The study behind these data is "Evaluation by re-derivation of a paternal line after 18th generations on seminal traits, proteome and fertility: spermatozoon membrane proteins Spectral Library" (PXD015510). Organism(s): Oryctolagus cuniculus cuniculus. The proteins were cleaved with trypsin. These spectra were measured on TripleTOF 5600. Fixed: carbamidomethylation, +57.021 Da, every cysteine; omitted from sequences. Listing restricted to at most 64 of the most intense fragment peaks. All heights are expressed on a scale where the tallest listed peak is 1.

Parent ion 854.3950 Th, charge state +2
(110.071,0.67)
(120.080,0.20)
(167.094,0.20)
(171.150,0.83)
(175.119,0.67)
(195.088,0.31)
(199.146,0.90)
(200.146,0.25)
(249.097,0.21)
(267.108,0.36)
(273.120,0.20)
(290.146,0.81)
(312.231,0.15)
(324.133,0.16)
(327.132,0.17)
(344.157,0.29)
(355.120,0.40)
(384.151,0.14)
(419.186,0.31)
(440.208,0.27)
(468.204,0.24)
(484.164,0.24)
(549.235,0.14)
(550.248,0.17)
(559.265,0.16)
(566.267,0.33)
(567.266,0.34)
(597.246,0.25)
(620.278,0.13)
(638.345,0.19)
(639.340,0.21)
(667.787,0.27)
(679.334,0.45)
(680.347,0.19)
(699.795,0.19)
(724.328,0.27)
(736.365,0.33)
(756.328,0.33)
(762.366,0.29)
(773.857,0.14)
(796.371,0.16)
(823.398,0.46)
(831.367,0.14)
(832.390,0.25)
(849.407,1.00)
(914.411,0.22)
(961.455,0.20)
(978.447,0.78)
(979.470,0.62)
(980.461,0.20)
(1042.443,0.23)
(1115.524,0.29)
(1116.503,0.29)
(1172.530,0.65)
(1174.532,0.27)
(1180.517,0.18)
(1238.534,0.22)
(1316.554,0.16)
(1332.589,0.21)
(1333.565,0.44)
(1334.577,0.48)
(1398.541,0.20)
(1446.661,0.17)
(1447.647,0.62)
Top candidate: VVLCGHESM[Oxidation]LFEDR (confidence 99%)
PTMs: oxidation on M9; Theoretical neutral mass: 1706.7756 Da; Explained intensity: 45%; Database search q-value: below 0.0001; Measured neutral mass: 1706.775 Da; Order taken from the database: C4-H6, E7-M9
Peak annotations:
ion	m/z
y7-CH4SO	849.407
b2	199.146
a2	171.150
y2	290.146
y8-CH4SO	978.447
y1	175.119
imm. H	110.071
y10-CH4SO	1172.530
y5	679.334
int CGH	355.120
y4	566.267
y3	419.186
int LCGH	468.204
int CGHE	484.164
y8	1042.443
y2-NH3	273.120
imm. F	120.080
int GHE	324.133
b3	312.231
y4-NH3	549.235